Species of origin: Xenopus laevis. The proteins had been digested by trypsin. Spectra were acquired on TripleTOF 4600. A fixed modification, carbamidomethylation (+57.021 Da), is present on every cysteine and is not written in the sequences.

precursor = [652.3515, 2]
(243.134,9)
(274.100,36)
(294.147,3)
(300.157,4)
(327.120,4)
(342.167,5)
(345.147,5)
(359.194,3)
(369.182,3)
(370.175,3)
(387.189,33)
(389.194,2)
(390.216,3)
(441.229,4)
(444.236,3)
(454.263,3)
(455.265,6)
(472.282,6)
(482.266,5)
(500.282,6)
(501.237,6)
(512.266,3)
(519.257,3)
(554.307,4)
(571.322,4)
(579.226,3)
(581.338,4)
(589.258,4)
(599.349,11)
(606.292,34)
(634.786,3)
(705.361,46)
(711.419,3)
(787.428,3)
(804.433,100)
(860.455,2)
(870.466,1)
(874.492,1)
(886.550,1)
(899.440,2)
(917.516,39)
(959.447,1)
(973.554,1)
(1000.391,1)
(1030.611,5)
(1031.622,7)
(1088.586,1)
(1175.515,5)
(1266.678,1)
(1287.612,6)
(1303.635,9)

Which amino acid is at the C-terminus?
Residue: arginine (R).

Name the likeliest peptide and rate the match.
SGELIVVSEQSR
Match confidence: near certain, 99%

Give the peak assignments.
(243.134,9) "none"
(274.100,36) "none"
(294.147,3) "none"
(300.157,4) "internal GEL"
(327.120,4) "none"
(342.167,5) "none"
(345.147,5) "internal SEQ"
(359.194,3) "none"
(369.182,3) "b4-H2O"
(370.175,3) "none"
(387.189,33) "b4"
(389.194,2) "none"
(390.216,3) "y3"
(441.229,4) "none"
(444.236,3) "none"
(454.263,3) "none"
(455.265,6) "none"
(472.282,6) "a5"
(482.266,5) "b5-H2O"
(500.282,6) "b5"
(501.237,6) "none"
(512.266,3) "none"
(519.257,3) "y4"
(554.307,4) "none"
(571.322,4) "y10-H2O^2"
(579.226,3) "none"
(581.338,4) "b6-H2O"
(589.258,4) "y5-NH3"
(599.349,11) "b6"
(606.292,34) "y5"
(634.786,3) "none"
(705.361,46) "y6"
(711.419,3) "none"
(787.428,3) "none"
(804.433,100) "y7"
(860.455,2) "none"
(870.466,1) "none"
(874.492,1) "none"
(886.550,1) "none"
(899.440,2) "none"
(917.516,39) "y8"
(959.447,1) "none"
(973.554,1) "none"
(1000.391,1) "none"
(1030.611,5) "y9"
(1031.622,7) "none"
(1088.586,1) "none"
(1175.515,5) "none"
(1266.678,1) "none"
(1287.612,6) "none"
(1303.635,9) "none"

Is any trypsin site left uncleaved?
Zero missed sites.

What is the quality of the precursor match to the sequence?
Theoretical m/z = 652.3462, thus error = +8.1 ppm.

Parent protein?
Large ribosomal subunit protein mL62 (mrpl58.S, A0A974BU48), residues 111 to 122; number of other genes with the same peptide: 2.